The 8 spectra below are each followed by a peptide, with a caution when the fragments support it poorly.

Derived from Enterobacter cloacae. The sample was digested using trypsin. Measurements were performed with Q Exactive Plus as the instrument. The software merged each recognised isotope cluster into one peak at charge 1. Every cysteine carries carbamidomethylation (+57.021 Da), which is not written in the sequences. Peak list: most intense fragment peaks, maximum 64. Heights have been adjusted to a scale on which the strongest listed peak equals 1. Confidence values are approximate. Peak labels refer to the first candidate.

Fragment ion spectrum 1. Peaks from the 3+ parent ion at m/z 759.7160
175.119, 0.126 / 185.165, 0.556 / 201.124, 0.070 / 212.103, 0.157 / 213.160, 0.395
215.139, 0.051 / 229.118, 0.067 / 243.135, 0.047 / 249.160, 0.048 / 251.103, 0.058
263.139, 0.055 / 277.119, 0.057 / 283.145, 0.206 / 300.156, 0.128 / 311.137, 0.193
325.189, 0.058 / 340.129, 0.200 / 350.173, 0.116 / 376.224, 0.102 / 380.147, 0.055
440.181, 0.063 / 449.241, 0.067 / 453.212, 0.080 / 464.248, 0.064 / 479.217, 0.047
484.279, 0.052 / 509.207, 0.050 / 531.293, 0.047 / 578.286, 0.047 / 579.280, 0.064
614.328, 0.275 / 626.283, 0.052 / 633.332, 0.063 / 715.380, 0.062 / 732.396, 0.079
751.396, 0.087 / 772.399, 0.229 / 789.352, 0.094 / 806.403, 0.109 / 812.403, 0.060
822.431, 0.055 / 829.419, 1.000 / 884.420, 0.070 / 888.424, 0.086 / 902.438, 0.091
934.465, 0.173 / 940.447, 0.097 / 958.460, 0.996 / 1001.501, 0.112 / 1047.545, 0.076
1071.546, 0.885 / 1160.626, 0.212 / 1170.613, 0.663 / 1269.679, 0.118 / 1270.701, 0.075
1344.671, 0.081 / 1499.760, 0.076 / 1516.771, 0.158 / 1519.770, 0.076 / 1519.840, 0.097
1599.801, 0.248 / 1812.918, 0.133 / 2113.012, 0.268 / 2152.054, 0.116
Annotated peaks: no assignments
Peptide: no reliable match

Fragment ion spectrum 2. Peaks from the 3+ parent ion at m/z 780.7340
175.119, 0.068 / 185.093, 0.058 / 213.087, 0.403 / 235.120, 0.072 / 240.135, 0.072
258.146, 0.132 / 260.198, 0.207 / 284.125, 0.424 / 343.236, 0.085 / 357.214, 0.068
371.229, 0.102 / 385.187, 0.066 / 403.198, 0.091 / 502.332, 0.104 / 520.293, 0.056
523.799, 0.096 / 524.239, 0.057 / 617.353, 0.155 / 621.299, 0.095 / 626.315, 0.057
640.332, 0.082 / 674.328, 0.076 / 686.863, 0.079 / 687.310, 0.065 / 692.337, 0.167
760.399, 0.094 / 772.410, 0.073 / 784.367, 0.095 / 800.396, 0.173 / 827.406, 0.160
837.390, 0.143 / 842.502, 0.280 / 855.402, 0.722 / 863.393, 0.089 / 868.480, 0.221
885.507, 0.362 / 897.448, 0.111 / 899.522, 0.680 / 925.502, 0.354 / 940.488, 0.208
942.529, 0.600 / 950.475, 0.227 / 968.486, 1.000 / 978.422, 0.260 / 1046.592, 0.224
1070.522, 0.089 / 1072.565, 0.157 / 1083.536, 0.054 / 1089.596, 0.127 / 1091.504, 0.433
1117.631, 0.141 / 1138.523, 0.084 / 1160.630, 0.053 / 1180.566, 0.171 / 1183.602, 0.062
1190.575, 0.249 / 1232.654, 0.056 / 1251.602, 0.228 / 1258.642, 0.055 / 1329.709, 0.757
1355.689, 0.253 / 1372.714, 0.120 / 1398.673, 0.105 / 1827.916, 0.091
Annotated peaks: no assignments
Peptide: unassigned

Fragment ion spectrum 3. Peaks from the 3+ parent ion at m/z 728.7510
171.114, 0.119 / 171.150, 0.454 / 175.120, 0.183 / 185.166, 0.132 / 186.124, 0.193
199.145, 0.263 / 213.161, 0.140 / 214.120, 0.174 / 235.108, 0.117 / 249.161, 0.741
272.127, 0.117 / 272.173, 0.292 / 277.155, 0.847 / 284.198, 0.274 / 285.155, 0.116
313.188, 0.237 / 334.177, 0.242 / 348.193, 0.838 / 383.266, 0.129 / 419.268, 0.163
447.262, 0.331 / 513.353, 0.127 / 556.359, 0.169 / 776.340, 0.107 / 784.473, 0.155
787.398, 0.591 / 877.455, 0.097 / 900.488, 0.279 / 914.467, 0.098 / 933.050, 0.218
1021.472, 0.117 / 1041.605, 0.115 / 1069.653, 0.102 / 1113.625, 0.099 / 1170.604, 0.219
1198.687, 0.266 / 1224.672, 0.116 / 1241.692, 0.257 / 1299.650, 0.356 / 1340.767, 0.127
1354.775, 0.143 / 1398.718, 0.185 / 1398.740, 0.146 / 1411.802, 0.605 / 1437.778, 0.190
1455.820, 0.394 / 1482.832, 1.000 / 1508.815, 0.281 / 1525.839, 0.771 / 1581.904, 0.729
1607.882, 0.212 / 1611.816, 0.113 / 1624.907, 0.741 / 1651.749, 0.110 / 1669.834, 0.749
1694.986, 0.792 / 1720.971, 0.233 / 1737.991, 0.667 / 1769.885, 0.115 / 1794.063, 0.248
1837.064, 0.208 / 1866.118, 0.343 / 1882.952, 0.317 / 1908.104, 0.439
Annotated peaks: no assignments
Peptide: unknown

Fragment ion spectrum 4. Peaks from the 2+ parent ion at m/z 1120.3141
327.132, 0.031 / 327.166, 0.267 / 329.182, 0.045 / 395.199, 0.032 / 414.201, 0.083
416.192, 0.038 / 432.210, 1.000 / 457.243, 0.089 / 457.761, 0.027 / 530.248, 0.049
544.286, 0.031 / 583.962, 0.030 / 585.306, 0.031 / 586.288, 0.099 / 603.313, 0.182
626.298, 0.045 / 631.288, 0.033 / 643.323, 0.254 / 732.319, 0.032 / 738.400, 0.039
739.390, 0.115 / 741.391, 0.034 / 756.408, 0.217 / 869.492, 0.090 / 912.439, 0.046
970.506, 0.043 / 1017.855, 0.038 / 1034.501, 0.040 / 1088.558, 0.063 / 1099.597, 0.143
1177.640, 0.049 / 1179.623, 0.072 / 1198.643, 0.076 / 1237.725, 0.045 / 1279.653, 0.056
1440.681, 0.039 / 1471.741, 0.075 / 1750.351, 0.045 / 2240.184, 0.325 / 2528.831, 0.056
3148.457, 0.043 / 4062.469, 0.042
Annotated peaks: no assignments
Peptide: none found

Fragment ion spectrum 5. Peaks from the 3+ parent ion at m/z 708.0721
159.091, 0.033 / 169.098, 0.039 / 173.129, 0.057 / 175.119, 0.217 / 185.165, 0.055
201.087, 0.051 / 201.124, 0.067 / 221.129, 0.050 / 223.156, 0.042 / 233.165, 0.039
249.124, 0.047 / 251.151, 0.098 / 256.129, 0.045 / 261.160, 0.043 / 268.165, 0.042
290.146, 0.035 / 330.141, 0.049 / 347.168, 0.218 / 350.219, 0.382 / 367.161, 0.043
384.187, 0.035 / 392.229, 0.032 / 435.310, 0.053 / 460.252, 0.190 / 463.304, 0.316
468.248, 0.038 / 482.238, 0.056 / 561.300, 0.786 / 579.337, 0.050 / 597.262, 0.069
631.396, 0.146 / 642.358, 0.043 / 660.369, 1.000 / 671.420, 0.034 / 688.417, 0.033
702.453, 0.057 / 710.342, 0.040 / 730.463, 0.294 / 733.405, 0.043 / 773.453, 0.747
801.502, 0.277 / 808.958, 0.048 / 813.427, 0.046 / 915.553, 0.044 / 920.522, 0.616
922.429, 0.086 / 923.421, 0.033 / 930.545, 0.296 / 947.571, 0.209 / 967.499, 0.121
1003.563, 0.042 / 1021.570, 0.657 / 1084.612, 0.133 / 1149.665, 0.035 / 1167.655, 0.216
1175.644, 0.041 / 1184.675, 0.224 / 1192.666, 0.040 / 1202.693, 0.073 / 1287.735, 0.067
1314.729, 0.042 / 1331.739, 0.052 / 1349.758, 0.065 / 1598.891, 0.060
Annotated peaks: no assignments
Peptide: not identified

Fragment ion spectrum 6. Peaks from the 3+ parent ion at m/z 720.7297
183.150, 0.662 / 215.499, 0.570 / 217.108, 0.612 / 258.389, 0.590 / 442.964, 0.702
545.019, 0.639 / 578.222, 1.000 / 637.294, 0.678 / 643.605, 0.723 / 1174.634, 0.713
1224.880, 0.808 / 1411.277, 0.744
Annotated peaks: no assignments
Peptide: unidentified

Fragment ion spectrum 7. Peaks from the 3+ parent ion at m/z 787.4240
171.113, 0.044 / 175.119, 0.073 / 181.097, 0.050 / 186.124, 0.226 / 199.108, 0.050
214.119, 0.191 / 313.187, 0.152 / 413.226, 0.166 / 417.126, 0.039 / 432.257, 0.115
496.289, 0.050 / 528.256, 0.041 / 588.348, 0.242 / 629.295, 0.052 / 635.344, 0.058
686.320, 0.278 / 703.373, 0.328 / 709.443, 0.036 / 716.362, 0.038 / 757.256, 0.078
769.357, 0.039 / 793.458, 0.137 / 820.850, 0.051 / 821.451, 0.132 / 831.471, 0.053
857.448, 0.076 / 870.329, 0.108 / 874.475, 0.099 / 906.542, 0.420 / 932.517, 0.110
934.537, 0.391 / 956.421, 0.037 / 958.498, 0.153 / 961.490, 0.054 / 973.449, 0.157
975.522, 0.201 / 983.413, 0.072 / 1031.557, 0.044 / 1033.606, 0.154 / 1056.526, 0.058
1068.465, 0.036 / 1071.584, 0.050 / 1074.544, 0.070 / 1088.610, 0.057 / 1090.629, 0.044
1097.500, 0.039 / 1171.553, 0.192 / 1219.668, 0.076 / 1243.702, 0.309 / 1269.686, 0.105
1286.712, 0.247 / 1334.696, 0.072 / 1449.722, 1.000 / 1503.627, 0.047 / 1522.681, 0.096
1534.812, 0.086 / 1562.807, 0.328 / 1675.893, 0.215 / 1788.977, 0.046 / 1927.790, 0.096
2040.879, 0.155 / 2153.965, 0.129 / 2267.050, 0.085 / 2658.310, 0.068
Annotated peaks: no assignments
Peptide: not identified

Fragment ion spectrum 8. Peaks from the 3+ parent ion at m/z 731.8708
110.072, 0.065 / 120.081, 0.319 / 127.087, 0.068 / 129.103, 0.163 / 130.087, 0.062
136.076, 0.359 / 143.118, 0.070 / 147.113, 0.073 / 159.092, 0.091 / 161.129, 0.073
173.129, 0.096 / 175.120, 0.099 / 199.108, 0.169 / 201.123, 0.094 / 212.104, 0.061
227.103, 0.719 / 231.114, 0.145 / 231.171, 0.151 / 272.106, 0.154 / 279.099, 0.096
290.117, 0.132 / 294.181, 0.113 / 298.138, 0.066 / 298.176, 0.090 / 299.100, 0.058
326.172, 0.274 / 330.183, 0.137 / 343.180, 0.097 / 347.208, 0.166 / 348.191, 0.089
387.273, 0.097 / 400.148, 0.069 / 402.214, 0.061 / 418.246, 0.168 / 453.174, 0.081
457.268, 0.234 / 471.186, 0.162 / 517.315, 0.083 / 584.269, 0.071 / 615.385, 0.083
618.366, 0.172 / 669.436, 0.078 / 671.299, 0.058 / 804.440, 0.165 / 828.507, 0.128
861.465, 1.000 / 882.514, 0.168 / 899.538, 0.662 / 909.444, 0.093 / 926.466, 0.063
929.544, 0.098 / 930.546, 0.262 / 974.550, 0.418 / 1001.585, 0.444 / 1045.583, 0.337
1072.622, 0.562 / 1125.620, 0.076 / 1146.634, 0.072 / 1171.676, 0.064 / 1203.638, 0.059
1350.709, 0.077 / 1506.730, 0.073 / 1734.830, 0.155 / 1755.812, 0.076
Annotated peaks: no assignments
Peptide: no reliable match